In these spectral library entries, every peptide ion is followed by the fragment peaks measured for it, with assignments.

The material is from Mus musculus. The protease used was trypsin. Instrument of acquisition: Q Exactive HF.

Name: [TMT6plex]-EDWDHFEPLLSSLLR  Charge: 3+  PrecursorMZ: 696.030
110.072 91.3 = imm H, 120.081 31.3 = imm F,
158.093 2.9 = y1-NH3, 175.119 15.2 = y1,
183.150 12.4 = internal PL-CO, 211.145 11.2 = internal PL,
225.098 3.0 = internal DH-CO, 227.176 2.5 = internal LL,
230.171 11.3 = tag ion, 236.067 2.6,
253.094 2.6 = internal DH, 257.140 2.5 = internal HF-CO,
270.145 4.2 = internal LSS-H2O, 271.177 4.5 = y2-NH3,
285.135 2.3 = internal HF, 288.156 2.8 = internal LSS,
324.229 3.6 = internal PLL, 331.219 2.2 = a1,
359.213 5.8 = b1, 376.276 8.5,
396.167 2.8, 432.231 2.7,
433.704 5.6, 434.201 2.4,
439.173 2.6 = internal WDH, 442.710 20.7,
447.702 3.0 = b5-H2O^2, 456.707 24.5 = b5^2,
474.241 26.0 = b2, 488.320 3.0 = y4,
498.293 2.5 = internal PLLSS, 516.244 3.3,
539.341 8.5, 545.313 7.2,
575.353 9.6 = y5, 593.371 2.6,
594.765 2.8 = b7^2, 632.324 3.0 = a3,
646.289 3.1, 654.367 7.6,
660.321 6.2 = b3, 664.388 3.0,
677.347 5.0, 688.437 11.6 = y6,
692.386 3.7, 703.362 4.3,
761.406 3.3, 767.452 2.2,
774.347 4.9, 775.348 100.0 = b4,
779.413 3.3, 801.521 7.5 = y7,
875.447 2.7, 880.564 2.8 = y8-H2O,
881.558 3.1, 884.413 4.3 = a5,
893.459 13.1, 898.574 42.5 = y8,
912.408 10.6 = b5, 952.534 3.2,
1006.544 4.2, 1009.611 3.9 = y9-H2O,
1027.618 8.3 = y9, 1174.686 5.3 = y10
Reliability: 90%

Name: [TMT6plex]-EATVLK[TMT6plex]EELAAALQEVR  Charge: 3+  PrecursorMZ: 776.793
101.071 9.5 = imm Q, 102.056 8.8 = imm E,
110.072 8.0, 116.071 6.4,
120.081 31.1, 136.076 5.9,
141.102 6.6, 156.066 8.4,
158.093 10.1 = y1-NH3, 169.097 12.8,
173.150 7.5, 175.119 44.1 = y1,
176.160 7.9, 183.149 14.0,
188.160 9.0, 211.144 13.0,
230.170 100.0 = tag ion, 248.059 16.3,
257.161 7.4 = y2-NH3, 258.108 6.2 = internal QE,
274.188 56.2 = y2, 331.218 15.6 = a1,
343.254 12.2, 359.213 28.9 = b1,
376.276 29.3, 402.256 7.9 = a2,
430.250 18.1 = b2, 463.307 9.3,
473.330 5.9, 506.319 18.1,
531.298 30.0 = b3, 550.859 10.8 = b6^2,
562.341 10.2, 602.374 6.5 = a4,
612.357 6.5 = b4-H2O, 615.379 11.6 = b7^2,
630.367 28.5 = b4, 649.373 15.5,
665.902 7.0, 679.902 33.5 = b8^2,
713.451 6.4, 715.407 7.4 = y6,
722.445 6.0, 732.415 10.8,
736.445 17.7 = b9^2, 743.451 13.4 = b5,
762.461 6.7, 771.963 31.4 = b10^2,
786.449 12.5 = y7, 807.481 27.0 = b11^2,
842.999 24.6 = b12^2, 850.001 5.5 = y13^2,
857.486 16.5 = y8, 861.457 19.3,
899.541 8.1 = b13^2, 930.549 16.3,
970.568 16.2 = y9, 985.577 5.9 = y16^2,
1057.574 5.8, 1075.597 6.3,
1085.618 6.2, 1086.119 18.5,
1099.615 11.5 = y10, 1228.658 13.1 = y11
Reliability: 99%

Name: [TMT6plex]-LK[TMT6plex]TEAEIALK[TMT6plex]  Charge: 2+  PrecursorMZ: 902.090
156.123 3.5, 158.136 3.8,
159.133 3.7, 173.150 5.8,
176.160 6.6, 186.153 4.9,
188.160 7.2, 229.167 4.3,
230.171 100.0 = tag ion, 313.244 3.0,
315.260 12.6 = a1, 329.239 3.4,
343.255 20.6 = b1, 376.276 41.8 = y1,
435.334 5.4, 447.313 3.2,
453.344 15.9, 456.339 14.8,
489.361 18.4 = y2, 560.398 15.9 = y3,
565.846 12.6 = b6^2, 569.423 16.7,
613.390 5.4, 622.388 6.4 = b7^2,
657.907 5.6 = b8^2, 672.519 5.3 = a2,
673.480 9.8 = y4, 675.436 4.1,
682.508 10.2 = b2-H2O, 700.513 15.6 = b2,
730.961 4.9 = y9^2, 773.568 3.4 = a3,
801.562 5.8 = b3, 802.520 3.3 = y5,
825.024 3.2, 838.021 5.2,
856.474 7.6, 873.564 7.4 = y6,
893.079 3.1 = p-H2O^2, 930.605 15.1 = b4,
972.558 5.0, 973.555 5.5,
973.651 3.1 = a5, 975.571 3.4,
993.533 5.6, 1001.643 9.9 = b5,
1002.626 4.1, 1085.642 4.5 = y8-H2O,
1086.646 5.2 = y8-H2O+i, 1102.690 8.5 = a6,
1103.662 7.8 = y8, 1130.684 32.2 = b6,
1157.680 3.8, 1215.773 4.2 = a7,
1243.769 16.4 = b7, 1270.765 3.1,
1314.806 17.1 = b8, 1427.888 7.0 = b9,
1445.902 3.0, 1460.913 3.2 = y9,
1573.997 3.9, 1645.032 8.8,
1646.034 20.9, 1648.041 14.6
Reliability: 99%